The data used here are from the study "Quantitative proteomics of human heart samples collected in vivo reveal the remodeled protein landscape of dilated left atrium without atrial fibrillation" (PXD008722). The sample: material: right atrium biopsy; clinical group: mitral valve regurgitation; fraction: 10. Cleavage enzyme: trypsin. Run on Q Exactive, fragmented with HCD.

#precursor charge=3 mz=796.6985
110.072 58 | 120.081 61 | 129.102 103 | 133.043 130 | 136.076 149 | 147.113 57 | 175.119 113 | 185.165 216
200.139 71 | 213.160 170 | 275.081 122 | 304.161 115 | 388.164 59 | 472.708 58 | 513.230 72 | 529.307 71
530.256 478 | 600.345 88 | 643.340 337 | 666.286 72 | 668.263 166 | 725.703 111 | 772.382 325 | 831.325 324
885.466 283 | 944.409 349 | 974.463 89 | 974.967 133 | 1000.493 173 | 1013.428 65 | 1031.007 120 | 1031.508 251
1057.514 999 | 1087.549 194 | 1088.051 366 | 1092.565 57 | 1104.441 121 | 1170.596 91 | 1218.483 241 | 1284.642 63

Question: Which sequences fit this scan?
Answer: ASHDQEYLC(cam)NIGDLELPEER 99%

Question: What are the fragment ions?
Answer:
110.072 imm. H
133.043 imm. C(cam)
136.076 imm. Y
175.119 y1+
275.081 C(cam)N internal
304.161 y2+
388.164 LC(cam)N internal
472.708 b8++
513.230 y4-NH3+
530.256 y4+
643.340 y5+
666.286 b11++
668.263 b6+
772.382 y6+
831.325 b7+
885.466 y7+
944.409 b8+
1000.493 y8+
1057.514 y9+
1104.441 b9+
1170.596 y10+
1218.483 b10+
1284.642 y11+

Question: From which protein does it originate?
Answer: Regulatory solute carrier protein family 1 member 1 (RSC1A1, Q92681), residues 183 to 202.